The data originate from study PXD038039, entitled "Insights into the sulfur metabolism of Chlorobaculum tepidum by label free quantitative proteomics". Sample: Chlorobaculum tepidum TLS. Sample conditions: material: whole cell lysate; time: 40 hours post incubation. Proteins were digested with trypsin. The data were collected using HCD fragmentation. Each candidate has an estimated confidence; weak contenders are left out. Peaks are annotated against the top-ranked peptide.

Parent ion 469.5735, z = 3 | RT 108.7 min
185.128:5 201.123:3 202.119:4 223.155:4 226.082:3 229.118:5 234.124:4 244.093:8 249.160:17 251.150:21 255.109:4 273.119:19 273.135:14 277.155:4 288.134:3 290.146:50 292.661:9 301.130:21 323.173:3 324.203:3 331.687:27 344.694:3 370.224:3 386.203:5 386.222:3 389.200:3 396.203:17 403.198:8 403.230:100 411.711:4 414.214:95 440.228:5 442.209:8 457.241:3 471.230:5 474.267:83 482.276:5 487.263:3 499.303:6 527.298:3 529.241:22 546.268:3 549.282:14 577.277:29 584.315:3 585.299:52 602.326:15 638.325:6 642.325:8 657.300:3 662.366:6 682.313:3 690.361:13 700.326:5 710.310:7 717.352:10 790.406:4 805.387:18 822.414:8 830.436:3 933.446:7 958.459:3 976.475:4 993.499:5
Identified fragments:
m/z 290.146: y2 +DR
m/z 403.230: y3 +L
m/z 202.119: y3^2
m/z 474.267: y4 +A
m/z 602.326: y5 +Q
m/z 717.352: y6 +D
m/z 830.436: y7 +I
m/z 993.499: y8 +Y
m/z 277.155: b2 +YL
m/z 414.214: b3 +H
m/z 577.277: b4 +Y
m/z 690.361: b5 +I
m/z 805.387: b6 +D
m/z 403.198: b6^2
m/z 933.446: b7 +Q
m/z 273.119: y2-17
m/z 386.203: y3-17
m/z 457.241: y4-17
m/z 584.315: y5-18
m/z 585.299: y5-17
m/z 292.661: y5-18^2
m/z 700.326: y6-17
m/z 976.475: y8-17
m/z 396.203: b3-18
m/z 249.160: a2
m/z 386.222: a3
m/z 549.282: a4
m/z 662.366: a5
m/z 185.128: internal AL
m/z 201.123: internal ID-28
m/z 223.155: internal LH-28
m/z 229.118: internal ID
m/z 244.093: internal DQ
m/z 251.150: internal LH
m/z 273.135: internal HY-28
m/z 301.130: internal HY
m/z 527.298: internal LHYI
m/z 529.241: internal HYID
Candidate: YLHYIDQALDR - 0.99
Mass error: -0.2 ppm; Share of listed intensity explained: 84%; Backbone bonds with an ion: 8 of 10; From protein: DnaK suppressor protein, putative (CT0312, Q8KFL4); Position in protein: 99-109; Organism: Chlorobaculum tepidum; Observed mass: 1405.699 Da; Residues the ladder does not order: Y1-L2, D10-R11